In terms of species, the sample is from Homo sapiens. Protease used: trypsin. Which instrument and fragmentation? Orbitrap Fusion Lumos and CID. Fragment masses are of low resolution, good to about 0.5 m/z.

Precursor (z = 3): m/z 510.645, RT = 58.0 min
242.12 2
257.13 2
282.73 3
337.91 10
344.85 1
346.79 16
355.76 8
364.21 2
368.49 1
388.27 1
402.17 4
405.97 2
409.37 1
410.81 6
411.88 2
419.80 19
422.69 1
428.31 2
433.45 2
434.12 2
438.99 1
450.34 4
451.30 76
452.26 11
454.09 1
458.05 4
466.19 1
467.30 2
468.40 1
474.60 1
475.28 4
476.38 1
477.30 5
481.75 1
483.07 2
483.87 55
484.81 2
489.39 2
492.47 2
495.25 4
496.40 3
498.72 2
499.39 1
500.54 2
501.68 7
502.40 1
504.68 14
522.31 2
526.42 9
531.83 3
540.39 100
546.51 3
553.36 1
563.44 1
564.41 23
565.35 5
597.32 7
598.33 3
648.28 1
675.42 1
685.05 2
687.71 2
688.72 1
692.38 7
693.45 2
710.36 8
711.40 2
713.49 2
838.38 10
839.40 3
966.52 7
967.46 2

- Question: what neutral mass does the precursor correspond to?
  Result 1528.913 Da; calc: (m/z − 1.00728) × 3.

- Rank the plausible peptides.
  (+304.21)-YELQQIK(+304.21)
Assignment confidence: probable
Other possibilities: (+304.21)-YEIQQLK(+304.21), unlikely
These differ only by I and L, which have the same mass.

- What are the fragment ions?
  m/z 451.30: y1+
m/z 564.41: y2+
m/z 282.73: y2++
m/z 346.79: y3++
m/z 467.30: y5++
m/z 597.32: b2+
m/z 710.36: b3+
m/z 838.38: b4+
m/z 419.80: b4++
m/z 966.52: b5+
m/z 483.87: b5++
m/z 540.39: b6++
m/z 504.68: precursor-H2O+++
m/z 452.26: y1+ iso1
m/z 565.35: y2+ iso1
m/z 598.33: b2+ iso1
m/z 711.40: b3+ iso1
m/z 839.40: b4+ iso1
m/z 967.46: b5+ iso1

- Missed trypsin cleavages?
  No missed cleavages.

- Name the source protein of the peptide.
  Lysine-specific demethylase RSBN1L (RSBN1L, Q6PCB5), residues 747 to 753; the same sequence is also encoded elsewhere (other genes: 1).

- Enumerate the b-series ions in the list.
  b2, b3, b4, b5 and b6.

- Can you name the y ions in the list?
  y1, y2, y3 and y5.